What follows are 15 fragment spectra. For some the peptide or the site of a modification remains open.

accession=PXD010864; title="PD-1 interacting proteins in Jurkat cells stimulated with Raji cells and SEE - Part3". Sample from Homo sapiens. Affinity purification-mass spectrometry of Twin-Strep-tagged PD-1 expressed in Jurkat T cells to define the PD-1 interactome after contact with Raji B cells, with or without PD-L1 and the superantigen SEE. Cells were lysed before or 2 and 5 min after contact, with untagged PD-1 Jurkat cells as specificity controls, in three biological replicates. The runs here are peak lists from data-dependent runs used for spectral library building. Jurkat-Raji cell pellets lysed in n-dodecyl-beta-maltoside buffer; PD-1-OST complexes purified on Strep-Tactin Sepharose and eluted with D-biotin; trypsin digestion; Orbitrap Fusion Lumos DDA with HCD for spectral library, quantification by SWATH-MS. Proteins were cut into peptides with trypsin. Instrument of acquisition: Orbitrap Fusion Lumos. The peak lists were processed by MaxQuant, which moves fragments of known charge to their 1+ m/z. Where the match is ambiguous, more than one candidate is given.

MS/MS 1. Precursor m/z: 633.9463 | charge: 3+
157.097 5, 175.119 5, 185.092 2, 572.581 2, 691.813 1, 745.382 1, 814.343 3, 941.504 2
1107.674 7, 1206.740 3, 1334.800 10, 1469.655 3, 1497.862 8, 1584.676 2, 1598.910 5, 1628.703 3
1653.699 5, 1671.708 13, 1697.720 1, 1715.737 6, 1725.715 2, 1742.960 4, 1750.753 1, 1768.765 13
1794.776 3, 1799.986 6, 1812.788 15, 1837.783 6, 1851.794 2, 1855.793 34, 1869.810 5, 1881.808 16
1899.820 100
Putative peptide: not identified

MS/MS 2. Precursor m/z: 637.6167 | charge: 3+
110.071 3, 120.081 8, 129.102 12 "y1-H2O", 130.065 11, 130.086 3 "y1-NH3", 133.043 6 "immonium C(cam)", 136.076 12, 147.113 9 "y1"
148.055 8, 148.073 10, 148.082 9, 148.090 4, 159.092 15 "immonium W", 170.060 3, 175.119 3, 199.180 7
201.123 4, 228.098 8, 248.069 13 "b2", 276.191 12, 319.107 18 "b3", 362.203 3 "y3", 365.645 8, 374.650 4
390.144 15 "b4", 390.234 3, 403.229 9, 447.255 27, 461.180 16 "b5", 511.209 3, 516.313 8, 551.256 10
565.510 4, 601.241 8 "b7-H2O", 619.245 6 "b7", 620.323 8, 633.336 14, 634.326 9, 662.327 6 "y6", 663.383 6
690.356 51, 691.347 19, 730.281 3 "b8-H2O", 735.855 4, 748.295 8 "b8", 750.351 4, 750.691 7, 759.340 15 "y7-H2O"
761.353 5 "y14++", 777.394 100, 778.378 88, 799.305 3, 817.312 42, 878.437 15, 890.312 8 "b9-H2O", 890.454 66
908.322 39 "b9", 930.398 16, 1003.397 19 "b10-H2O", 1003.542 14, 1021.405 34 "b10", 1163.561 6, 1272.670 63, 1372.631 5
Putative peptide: SC(cam)AAAGTEC(cam)LIS(fo)GWGNTK 0.90
Formula: C78H123N23O29S2 | Backbone bonds with an ion: 11 of 17 | Order taken from the database: S1-C2, G6-T7, I11-S12, G13-G15, N16-T17

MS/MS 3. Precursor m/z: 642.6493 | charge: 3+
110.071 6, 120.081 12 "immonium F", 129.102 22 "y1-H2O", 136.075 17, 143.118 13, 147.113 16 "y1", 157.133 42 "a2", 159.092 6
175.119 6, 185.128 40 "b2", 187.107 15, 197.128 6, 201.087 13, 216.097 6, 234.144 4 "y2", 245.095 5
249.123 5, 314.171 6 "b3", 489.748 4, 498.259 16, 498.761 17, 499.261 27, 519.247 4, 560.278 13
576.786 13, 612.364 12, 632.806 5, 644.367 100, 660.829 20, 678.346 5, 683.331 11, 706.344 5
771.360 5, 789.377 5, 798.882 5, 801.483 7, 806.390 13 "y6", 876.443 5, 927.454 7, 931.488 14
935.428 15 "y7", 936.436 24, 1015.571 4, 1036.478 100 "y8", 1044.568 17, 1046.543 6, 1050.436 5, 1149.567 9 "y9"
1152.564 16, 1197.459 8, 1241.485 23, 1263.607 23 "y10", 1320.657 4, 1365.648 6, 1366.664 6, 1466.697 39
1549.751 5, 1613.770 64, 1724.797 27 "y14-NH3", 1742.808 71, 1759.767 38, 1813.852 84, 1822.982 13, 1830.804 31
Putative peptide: IAEFTTNLTEEEEK(cam)SK 0.25; else IAEFTTNLTEE(cam)EEKSK 0.15; else IAEFTTNLTEEE(cam)EKSK 0.15; else IAEFTTNLTEEEE(cam)KSK 0.15; else none of these 0.30
The site of the modification is ambiguous.

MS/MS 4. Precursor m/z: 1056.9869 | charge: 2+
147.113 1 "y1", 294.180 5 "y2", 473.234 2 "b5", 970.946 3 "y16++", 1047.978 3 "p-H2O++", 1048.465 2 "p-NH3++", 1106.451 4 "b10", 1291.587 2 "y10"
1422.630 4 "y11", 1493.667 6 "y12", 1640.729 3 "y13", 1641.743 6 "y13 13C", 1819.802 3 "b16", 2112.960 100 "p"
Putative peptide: ATSNVFAMFDQSQIQEFK + a sodium ion in place of a proton (+21.982 Da) (site open) 0.40; else none of these 0.60

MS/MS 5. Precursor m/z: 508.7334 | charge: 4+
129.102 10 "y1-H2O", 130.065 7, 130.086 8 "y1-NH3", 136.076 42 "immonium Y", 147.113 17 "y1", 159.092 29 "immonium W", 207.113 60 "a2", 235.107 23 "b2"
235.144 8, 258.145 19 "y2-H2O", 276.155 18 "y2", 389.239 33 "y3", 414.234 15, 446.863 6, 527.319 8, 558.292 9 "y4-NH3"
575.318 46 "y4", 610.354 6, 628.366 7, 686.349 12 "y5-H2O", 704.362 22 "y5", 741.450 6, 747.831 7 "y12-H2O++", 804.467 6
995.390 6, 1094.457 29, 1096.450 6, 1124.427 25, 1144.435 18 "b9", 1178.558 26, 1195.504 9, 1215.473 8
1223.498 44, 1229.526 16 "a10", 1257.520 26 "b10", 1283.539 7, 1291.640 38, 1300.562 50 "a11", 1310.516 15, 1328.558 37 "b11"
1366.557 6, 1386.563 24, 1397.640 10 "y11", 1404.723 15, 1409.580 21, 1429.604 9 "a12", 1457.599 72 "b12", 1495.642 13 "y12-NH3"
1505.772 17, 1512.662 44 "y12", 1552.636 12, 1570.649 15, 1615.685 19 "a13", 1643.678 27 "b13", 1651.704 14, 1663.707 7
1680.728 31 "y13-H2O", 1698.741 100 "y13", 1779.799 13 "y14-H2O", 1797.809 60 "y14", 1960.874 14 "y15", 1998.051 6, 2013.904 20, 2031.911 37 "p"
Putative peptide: AYVWDNNKDLAEWLEK with a calcium ion in place of two protons (+37.947 Da); the site is not settled 0.90

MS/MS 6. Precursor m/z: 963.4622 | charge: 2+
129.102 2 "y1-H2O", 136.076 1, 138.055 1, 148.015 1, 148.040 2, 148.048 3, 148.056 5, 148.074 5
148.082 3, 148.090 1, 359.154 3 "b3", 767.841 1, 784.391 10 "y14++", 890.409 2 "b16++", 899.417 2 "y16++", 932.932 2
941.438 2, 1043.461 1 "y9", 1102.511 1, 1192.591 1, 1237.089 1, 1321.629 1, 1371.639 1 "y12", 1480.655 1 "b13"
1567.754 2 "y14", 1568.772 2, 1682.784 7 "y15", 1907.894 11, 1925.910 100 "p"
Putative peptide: KDDPVTNLNNAFEVAEK with a sodium ion in place of a proton (+21.982 Da) (unlocalised) 0.40; else none of these 0.60

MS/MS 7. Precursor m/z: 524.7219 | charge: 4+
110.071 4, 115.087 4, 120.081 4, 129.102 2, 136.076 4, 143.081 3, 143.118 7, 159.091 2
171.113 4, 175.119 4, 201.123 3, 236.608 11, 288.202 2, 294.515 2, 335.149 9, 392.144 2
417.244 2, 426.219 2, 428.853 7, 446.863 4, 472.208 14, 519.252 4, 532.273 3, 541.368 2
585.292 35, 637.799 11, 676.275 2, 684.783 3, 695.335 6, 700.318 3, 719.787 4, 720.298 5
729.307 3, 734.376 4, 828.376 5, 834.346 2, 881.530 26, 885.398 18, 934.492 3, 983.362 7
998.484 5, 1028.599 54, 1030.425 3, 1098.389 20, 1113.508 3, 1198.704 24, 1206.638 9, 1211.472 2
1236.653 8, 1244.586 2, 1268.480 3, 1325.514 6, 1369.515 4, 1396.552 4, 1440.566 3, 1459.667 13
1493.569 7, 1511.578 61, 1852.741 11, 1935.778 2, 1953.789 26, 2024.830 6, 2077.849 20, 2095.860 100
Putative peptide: no confident match

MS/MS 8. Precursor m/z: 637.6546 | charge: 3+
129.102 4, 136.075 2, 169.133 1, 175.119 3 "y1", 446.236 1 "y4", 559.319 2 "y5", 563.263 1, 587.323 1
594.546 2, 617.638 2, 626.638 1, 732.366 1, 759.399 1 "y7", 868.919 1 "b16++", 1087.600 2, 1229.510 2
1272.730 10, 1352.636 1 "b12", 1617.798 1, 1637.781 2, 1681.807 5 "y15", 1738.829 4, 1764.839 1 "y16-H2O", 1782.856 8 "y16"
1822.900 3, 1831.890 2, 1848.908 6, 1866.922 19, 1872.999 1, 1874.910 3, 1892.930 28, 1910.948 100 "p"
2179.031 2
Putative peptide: KTTLQVDTLNAELAAER with a calcium ion in place of two protons (+37.947 Da); the site is not settled 0.40; else none of these 0.60

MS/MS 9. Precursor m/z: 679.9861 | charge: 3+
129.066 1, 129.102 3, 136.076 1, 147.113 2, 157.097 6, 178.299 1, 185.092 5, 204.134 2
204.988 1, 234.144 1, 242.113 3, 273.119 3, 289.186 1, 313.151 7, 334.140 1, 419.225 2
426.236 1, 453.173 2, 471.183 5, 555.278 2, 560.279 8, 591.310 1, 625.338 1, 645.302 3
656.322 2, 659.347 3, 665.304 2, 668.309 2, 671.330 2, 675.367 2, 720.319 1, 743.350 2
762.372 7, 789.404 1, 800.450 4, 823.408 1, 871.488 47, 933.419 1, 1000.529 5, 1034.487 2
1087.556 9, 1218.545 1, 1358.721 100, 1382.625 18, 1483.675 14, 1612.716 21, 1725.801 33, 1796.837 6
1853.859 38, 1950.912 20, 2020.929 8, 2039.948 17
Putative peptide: no confident match

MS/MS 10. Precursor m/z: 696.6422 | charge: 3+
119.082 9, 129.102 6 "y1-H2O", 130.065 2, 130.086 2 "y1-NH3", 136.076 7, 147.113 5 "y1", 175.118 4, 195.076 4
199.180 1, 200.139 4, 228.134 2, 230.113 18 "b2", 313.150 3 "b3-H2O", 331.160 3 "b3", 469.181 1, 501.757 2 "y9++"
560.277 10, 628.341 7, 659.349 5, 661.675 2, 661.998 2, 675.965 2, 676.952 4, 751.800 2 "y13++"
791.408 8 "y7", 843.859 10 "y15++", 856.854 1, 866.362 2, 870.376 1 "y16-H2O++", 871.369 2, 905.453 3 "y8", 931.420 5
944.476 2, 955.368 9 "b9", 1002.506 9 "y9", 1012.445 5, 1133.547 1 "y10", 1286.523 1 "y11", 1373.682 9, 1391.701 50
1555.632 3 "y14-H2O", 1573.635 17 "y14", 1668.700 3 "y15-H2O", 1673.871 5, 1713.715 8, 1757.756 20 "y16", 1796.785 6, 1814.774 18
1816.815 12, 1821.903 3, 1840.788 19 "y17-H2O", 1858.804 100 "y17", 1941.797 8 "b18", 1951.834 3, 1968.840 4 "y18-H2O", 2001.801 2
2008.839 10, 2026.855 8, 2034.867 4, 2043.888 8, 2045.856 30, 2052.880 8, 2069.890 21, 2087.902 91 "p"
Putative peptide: TQTAIASEDMPNTLTEAEK + a calcium ion in place of two protons (+37.947 Da) (site open) 0.90

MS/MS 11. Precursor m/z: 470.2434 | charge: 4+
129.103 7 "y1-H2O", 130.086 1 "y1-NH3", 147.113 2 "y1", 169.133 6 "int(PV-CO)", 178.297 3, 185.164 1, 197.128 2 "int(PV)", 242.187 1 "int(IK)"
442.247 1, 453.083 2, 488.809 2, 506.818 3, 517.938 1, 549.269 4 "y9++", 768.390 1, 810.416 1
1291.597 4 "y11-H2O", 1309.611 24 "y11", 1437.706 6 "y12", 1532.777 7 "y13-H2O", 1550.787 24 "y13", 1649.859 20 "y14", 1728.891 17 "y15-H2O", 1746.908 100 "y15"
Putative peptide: MPVIKPDIANWELSVK with a calcium ion in place of two protons (+37.947 Da); the site is not settled 0.40; else none of these 0.60

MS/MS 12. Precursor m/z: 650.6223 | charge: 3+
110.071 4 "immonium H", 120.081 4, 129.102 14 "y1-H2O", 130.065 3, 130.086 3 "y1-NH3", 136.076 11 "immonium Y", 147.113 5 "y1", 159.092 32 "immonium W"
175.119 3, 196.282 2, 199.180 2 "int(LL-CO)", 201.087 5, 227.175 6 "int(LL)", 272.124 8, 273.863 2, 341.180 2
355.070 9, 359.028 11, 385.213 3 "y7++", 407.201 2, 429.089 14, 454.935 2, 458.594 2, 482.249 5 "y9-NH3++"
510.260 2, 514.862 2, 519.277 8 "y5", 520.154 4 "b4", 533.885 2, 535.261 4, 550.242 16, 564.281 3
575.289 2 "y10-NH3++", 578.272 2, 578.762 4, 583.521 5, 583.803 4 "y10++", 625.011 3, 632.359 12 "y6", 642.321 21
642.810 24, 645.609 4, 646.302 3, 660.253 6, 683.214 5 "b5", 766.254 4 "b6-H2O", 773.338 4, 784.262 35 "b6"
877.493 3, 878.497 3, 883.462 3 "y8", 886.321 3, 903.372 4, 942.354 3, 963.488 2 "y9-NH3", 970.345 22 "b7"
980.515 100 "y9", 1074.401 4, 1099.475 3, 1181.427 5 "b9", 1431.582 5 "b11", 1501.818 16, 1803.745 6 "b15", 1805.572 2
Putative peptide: M(ox)T(-h2o)C(cam)EYTWPNHLLGSDK 0.45; else M(ox)TC(cam)E(-h2o)YTWPNHLLGSDK 0.40; else none of these 0.15
The site of the modification is ambiguous.

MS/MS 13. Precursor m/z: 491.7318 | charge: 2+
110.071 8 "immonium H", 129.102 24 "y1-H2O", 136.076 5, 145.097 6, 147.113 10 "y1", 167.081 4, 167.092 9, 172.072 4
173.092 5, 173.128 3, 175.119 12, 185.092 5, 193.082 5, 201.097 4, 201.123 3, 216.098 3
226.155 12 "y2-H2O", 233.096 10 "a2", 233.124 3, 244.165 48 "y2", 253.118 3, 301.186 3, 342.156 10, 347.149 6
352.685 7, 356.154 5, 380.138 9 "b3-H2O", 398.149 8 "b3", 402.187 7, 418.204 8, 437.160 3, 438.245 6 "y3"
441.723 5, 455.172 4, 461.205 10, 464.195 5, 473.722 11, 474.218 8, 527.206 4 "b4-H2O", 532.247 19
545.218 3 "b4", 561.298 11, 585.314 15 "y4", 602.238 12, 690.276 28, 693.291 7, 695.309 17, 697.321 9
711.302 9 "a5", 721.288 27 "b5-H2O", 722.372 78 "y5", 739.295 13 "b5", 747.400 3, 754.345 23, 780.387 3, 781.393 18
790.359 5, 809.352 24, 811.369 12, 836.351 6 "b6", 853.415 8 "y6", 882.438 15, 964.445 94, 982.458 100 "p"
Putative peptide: EMHFH(cam)PK 0.75; else none of these 0.25

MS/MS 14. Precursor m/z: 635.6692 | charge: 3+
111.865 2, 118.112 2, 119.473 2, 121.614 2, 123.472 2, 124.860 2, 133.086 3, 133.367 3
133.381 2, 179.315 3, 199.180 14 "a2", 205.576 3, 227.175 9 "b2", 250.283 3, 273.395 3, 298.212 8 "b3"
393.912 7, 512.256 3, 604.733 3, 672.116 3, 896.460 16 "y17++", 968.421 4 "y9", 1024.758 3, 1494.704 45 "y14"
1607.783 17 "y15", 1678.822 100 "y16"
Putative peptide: ILAIGLINEALDEGDAQK, carrying a sodium ion in place of a proton (+21.982 Da) at an undetermined site 0.40; else none of these 0.60

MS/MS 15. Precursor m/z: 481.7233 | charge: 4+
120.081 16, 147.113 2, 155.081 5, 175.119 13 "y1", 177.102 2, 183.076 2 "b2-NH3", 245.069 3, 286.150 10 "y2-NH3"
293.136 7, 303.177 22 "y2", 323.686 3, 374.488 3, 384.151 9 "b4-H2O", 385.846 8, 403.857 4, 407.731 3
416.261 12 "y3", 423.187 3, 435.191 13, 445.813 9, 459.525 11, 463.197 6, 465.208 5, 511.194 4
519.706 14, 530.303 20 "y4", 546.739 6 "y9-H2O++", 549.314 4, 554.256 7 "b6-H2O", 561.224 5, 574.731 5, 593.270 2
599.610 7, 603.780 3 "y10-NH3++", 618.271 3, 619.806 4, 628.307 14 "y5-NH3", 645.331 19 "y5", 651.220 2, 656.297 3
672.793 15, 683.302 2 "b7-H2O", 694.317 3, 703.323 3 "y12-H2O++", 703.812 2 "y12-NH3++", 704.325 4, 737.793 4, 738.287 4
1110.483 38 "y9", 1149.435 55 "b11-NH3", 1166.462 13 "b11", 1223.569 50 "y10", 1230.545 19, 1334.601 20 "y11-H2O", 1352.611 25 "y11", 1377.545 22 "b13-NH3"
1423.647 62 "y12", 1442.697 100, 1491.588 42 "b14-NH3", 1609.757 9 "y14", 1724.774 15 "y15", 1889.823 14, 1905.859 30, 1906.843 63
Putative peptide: QADSVAELGEQIDNLQR with a calcium ion in place of two protons (+37.947 Da); the site is not settled 0.90